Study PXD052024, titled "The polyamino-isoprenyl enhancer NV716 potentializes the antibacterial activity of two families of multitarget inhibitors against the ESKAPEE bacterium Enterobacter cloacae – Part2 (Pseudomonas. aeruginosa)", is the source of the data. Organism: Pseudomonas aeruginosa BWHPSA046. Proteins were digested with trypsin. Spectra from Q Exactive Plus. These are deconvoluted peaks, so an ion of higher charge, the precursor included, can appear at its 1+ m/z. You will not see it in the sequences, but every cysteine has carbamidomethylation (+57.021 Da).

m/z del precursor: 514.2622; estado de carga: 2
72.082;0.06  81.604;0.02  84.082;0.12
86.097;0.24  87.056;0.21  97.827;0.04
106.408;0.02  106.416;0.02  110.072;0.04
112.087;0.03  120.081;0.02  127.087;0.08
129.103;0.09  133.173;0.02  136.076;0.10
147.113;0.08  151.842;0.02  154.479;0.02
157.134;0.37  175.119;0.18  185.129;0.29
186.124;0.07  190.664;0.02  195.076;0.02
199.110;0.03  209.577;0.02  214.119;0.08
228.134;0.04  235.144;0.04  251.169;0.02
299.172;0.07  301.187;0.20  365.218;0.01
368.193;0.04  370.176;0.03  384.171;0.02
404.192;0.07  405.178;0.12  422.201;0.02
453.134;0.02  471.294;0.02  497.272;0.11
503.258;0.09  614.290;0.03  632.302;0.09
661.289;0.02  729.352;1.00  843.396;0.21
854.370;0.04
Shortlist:
1) ALNPEVNDR, near certain
PTMs: none
Molecular formula: C42H70N14O16
Monoisotopic mass: 1026.5094 Da
Share of listed intensity explained: 69%
Cleavages seen: 6 of 8
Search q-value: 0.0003
Neutral mass: 1026.510 Da
Peak labels: 175.119 y1 | 404.192 y3 | 503.258 y4 | 632.302 y5 | 729.352 y6 | 843.396 y7 | 422.201 y7^2 | 185.129 b2 | 299.172 b3 | 614.290 y5-H2O | 157.134 a2 | 186.124 int(VN-CO) | 214.119 int(VN) | 228.134 int(LN) | 72.082 V immonium | 86.097 L/I immonium | 87.056 N immonium | 112.087 R-NH3 immonium